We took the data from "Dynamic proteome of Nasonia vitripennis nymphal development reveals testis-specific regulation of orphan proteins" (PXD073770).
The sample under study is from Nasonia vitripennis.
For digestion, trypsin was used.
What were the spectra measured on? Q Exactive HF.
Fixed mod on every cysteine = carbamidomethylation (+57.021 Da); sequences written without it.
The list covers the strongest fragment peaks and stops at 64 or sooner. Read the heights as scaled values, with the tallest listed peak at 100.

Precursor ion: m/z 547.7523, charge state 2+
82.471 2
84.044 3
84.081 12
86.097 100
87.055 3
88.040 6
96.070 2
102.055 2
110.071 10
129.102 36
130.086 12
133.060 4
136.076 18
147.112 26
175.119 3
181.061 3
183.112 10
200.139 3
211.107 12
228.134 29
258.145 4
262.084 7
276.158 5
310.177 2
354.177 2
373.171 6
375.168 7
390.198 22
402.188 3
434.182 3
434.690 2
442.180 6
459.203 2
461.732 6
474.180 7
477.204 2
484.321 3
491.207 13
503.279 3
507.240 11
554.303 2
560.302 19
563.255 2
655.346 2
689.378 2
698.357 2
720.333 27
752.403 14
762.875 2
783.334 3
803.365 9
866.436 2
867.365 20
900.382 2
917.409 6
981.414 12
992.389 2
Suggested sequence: INM(+15.99)CGINEK
Match confidence: 99%
Mods: oxidation on M3
Formula: C43H75N13O16S2
Calculated mass: 1093.4896 Da
Error: +0.4 ppm
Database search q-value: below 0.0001
Measured neutral mass: 1093.490 Da
Stretches of unproven order: none
Annotation: 147.112 y1 +K, 276.158 y2 +E, 390.198 y3 +N, 503.279 y4 +I, 560.302 y5 +G, 720.333 y6 +C, 867.365 y7 +M(+15.99), 434.182 y7++, 981.414 y8 +N, 491.207 y8++, 228.134 b2 +IN, 375.168 b3 +M(+15.99), 129.102 y1-H2O, 130.086 y1-NH3, 258.145 y2-H2O, 373.171 y3-NH3, 803.365 y7-CH4SO, 402.188 y7-CH4SO++, 917.409 y8-CH4SO, 211.107 b2-NH3, 200.139 a2, 262.084 int. NM(+15.99), 84.044 Imm-E-H2O, 84.081 Imm-K-NH3, 86.097 Imm-L/I, 87.055 Imm-N, 102.055 Imm-E